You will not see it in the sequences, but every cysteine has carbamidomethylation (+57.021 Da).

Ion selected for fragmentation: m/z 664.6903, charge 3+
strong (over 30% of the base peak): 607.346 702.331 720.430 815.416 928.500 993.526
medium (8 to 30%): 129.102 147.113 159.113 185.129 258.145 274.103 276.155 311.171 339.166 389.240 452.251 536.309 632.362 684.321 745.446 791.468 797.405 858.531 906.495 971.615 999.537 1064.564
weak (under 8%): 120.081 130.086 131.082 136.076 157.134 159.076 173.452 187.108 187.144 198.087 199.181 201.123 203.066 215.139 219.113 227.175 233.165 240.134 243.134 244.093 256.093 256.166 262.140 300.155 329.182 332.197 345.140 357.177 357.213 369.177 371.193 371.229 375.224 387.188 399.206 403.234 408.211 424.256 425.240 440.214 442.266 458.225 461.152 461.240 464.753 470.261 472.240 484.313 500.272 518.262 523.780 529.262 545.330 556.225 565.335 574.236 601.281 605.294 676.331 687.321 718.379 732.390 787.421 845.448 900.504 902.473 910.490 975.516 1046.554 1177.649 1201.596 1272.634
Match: KLDDETLLASDALAFIEK (0.99)
Modifications: none; Chemical formula: C89H146N20O31; Theoretical neutral mass: 1991.0463 Da; Error: +1.4 ppm; Share of listed intensity explained: 73%; Bond coverage: 15 of 17; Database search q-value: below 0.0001; Stretches of unproven order: K1-D3
Fragment ions:
* 120.081 = F immonium
* 129.102 = y1-18
* 130.086 = y1-17
* 131.082 = int AS-28
* 147.113 = y1
* 157.134 = int LA-28
* 159.076 = int AS
* 185.129 = int LA
* 187.144 = int TL-28
* 199.181 = int LL-28
* 203.066 = int SD
* 215.139 = int TL
* 219.113 = int AF
* 227.175 = int LL
* 243.134 = int IE
* 256.093 = int ASD-18
* 256.166 = int ALA
* 258.145 = y2-18
* 274.103 = int ASD
* 276.155 = y2
* 300.155 = int DAL
* 332.197 = int LAF
* 345.140 = int ASDA
* 357.213 = b3
* 371.193 = int DALA
* 371.229 = y3-18
* 387.188 = int LASD
* 389.240 = y3
* 399.206 = b7-18(2+)
* 403.234 = int ALAF
* 408.211 = b7(2+)
* 461.152 = int DDET
* 461.240 = int AFIE
* 464.753 = b8(2+)
* 472.240 = b4
* 500.272 = b9(2+)
* 523.780 = y10-18(2+)
* 536.309 = y4
* 601.281 = b5
* 607.346 = y5
* 684.321 = b6-18
* 702.331 = b6
* 720.430 = y6
* 787.421 = a7
* 791.468 = y7
* 797.405 = b7-18
* 815.416 = b7
* 900.504 = a8
* 906.495 = y8
* 910.490 = b8-18
* 928.500 = b8
* 975.516 = y9-18
* 993.526 = y9
* 999.537 = b9
* 1046.554 = y10-18
* 1064.564 = y10
* 1177.649 = y11
* 1201.596 = b11
* 1272.634 = b12
Probably co-isolated: EGGLLILSGILDK (2+, m/z 664.40): b3 244.093, y2 262.140, b4 357.177, y3 375.224, b5 470.261, y5 545.330, y6 632.362, y7 745.446, y8 858.531, y9 971.615

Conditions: Species in the dataset: Sulfurospirillum multivorans and Sulfurospirillum cavolei NBRC 109482. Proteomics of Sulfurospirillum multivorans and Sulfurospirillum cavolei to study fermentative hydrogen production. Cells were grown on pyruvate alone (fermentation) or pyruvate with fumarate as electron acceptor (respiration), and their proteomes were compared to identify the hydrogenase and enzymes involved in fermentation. The sample: material: cells; extract: crude extract, short SDS gel cleanup. Digestion was done with trypsin. Fragmentation was carried out by HCD, with Orbitrap Fusion as the instrument.